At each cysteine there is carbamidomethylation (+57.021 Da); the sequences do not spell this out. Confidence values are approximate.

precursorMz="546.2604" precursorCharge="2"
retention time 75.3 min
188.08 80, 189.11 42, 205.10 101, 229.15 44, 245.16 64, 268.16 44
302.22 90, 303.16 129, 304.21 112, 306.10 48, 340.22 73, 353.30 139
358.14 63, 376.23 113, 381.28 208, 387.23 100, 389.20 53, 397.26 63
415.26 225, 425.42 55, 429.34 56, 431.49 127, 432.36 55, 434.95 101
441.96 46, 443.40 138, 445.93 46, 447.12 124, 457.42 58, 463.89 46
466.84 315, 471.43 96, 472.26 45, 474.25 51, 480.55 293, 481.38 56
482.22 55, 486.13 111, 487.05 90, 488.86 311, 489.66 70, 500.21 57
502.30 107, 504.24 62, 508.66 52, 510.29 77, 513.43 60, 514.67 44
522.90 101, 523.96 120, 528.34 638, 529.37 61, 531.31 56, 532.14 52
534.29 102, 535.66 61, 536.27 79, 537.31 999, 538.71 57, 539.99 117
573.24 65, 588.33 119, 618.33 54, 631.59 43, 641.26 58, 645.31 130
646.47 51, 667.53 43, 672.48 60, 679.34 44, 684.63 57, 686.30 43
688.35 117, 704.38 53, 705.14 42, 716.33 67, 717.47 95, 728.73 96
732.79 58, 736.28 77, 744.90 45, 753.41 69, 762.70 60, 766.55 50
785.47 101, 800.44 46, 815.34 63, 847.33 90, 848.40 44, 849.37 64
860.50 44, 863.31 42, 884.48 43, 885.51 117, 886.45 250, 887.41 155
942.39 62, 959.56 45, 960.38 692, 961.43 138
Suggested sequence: GFGGGAGGGDGGIL, 99%
Modifications: none; Formula: C46H70N14O17; Matched intensity: 32%; Bond coverage: 9 of 13; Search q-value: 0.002; Organism: Homo sapiens; Measured neutral mass: 1090.506 Da; Peptide ends: one end was not made by the enzyme; Residues the ladder does not order: G1-F2, D10-G11
Assignments: 205.10 b2, 245.16 y2, 302.22 y3, 358.14 b5-H2O, 376.23 b5, 447.12 b6, 474.25 y5, 486.13 b7-H2O, 504.24 b7, 531.31 y6, 537.31 prec-H2O++, 588.33 y7, 618.33 b9, 645.31 y8, 646.47 y8 isotope, 716.33 y9, 847.33 b12, 848.40 b12 isotope, 887.41 y12, 942.39 b13-H2O, 960.38 b13, 961.43 b13 isotope

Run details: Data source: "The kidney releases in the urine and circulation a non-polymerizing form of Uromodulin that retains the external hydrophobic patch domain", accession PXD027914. The sample under study is from Homo sapiens. Immunoprecipitation with anti-THP+EHP antibody; urea denaturation, TCEP reduction, chloroacetamide alkylation, PNGase F deglycosylation, trypsin/LysC or chymotrypsin digestion, C18 cleanup; Orbitrap Fusion Lumos (CID or EThcD) or Exploris 480 with FAIMS. Experimental condition: method: Orbitrap Fusion Lumos, chymotrypsin digest, CID. Protease used: chymotrypsin. Peptide fragmentation: CID. Fragments were measured at unit resolution, so match them within 0.5 m/z.